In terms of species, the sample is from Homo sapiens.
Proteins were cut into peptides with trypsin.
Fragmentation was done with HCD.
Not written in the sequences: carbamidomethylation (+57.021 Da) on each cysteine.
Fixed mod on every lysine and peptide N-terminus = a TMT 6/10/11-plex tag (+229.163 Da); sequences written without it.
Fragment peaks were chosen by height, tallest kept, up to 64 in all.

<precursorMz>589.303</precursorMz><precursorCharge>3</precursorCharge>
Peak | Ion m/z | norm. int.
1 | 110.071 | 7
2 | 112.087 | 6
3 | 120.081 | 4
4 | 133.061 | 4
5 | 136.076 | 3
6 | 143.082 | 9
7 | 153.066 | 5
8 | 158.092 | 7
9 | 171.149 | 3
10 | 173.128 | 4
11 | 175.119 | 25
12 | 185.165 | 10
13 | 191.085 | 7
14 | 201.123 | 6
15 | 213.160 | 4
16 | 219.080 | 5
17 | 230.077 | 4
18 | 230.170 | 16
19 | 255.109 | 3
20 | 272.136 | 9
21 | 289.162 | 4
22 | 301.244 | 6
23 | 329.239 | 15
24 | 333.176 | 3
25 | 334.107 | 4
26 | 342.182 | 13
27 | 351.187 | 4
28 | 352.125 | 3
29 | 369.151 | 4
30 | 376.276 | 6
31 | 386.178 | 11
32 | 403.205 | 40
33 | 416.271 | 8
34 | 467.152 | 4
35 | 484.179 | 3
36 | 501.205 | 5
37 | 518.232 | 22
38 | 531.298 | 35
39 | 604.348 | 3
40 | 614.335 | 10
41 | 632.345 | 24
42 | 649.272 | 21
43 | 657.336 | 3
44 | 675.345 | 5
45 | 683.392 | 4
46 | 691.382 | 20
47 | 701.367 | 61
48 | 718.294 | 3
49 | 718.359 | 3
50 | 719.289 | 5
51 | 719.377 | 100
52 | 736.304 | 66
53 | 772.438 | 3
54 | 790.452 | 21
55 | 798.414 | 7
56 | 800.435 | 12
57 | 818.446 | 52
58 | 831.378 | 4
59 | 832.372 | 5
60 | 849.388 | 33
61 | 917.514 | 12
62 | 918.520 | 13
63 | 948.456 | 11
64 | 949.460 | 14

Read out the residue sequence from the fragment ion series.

The precursor at m/z 589.303, charge 3+, has a neutral mass of 1764.887 Da.

y ions read from the C-terminal end; the starting point is water plus a proton (19.018):
y1 175.119: +156.101 = R
y2 289.162: +114.043 = N
y3 403.205: +114.043 = N
y4 518.232: +115.027 = D
y5 649.272: +131.040 = M
y6 736.304: +87.032 = S
y7 849.388: +113.084 = L/I
y8 948.456: +99.068 = V
Going from the last y ion to the whole peptide (MH+): 817.44 = unidentified residues

b ladder as read from the N-terminus, with a proton (1.007) as the base:
b1 329.239: +328.232 = V with the terminal +229.16
b2 416.271: +87.032 = S
b3 531.298: +115.027 = D
b4 632.345: +101.047 = T
b5 719.377: +87.032 = S
b6 818.446: +99.069 = V
b7 917.514: +99.068 = V

Sequence matched: VSDTSVVLSMDNNR (theoretical mass 1764.888 Da). The ladders do not distinguish L from I.

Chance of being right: 99%
Peaks accounted for: 112.09 is imm R-NH3, 158.09 is y1-NH3, 173.13 is LS-CO internal, 175.12 is y1, 185.17 is VL-CO internal, 191.09 is SM-CO internal, 201.12 is LS internal, 213.16 is VL internal, 219.08 is SM internal, 230.08 is DN internal, 230.17 is cleaved tag, 272.14 is y2-NH3, 289.16 is y2, 301.24 is a1, 329.24 is b1, 334.11 is SMD internal, 386.18 is y3-NH3, 403.21 is y3, 416.27 is b2, 501.21 is y4-NH3, 518.23 is y4, 531.30 is b3, 604.35 is a4, 614.34 is b4-H2O, 632.35 is b4, 649.27 is y5, 691.38 is a5, 701.37 is b5-H2O, 718.29 is y6-H2O, 719.38 is b5, 736.30 is y6, 790.45 is a6, 800.44 is b6-H2O, 818.45 is b6, 831.38 is y7-H2O, 849.39 is y7, 917.51 is b7, 918.52 is b7 isotope, 948.46 is y8